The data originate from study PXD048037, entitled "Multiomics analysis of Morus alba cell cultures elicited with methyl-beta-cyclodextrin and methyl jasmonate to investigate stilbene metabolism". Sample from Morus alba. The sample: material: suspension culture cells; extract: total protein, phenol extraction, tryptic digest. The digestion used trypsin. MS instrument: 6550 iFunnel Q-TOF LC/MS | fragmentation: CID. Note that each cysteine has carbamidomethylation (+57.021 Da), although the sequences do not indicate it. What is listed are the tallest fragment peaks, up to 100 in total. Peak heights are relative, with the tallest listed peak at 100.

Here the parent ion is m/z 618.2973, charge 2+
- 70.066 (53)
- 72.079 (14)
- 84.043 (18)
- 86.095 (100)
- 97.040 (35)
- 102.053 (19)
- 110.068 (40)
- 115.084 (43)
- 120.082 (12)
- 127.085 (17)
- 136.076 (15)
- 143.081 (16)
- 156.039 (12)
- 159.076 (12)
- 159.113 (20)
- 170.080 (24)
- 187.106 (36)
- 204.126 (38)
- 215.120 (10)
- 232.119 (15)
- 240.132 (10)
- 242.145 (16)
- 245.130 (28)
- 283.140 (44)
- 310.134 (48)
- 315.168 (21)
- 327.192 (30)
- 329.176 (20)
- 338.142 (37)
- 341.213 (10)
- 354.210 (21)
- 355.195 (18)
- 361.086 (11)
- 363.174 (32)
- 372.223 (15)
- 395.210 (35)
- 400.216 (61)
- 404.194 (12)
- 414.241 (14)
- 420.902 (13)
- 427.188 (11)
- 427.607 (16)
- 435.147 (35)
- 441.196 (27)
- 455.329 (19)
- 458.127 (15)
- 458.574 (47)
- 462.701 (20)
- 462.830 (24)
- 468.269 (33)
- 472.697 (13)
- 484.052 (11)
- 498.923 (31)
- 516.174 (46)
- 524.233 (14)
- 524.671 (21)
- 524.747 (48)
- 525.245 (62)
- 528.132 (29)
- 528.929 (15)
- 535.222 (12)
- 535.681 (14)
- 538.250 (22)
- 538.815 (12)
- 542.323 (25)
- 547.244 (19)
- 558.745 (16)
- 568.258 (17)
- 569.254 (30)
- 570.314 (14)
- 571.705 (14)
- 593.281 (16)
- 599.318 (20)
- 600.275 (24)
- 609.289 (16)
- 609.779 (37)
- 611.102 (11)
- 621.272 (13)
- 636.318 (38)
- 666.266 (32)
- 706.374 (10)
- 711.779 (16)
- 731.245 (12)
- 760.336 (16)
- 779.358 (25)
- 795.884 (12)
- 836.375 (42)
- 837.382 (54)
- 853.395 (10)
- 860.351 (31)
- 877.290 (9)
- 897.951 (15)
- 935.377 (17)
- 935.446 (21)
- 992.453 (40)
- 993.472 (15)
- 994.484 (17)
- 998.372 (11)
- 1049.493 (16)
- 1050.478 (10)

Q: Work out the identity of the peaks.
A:
- immonium V, 72.079
- immonium L/I, 86.095
- a2, 115.084
- b2, 143.081
- b4-H2O, 283.140
- a5, 372.223
- b5, 400.216
- y3, 404.194
- y4, 535.222
- y10-H2O(2+), 538.250
- a7, 542.323
- b7, 570.314
- prec-H2O(2+), 609.289
- prec-NH3(2+), 609.779
- y5, 666.266
- y6, 779.358
- y7, 836.375
- y8, 935.446
- y9, 992.453

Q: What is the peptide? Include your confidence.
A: AATGVGIMMNDR
Confidence in the match: 99%
Not ruled out: n/a

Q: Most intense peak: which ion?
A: Peak m/z 86.095 -> immonium L/I: the immonium ion of leucine or isoleucine.

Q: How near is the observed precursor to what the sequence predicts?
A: m/z (calc) = 618.2972; error = +0.2 ppm.

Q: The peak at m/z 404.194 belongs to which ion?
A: Peak at m/z 404.194, assigned y3: the last 3 residues (NDR), charge 1+.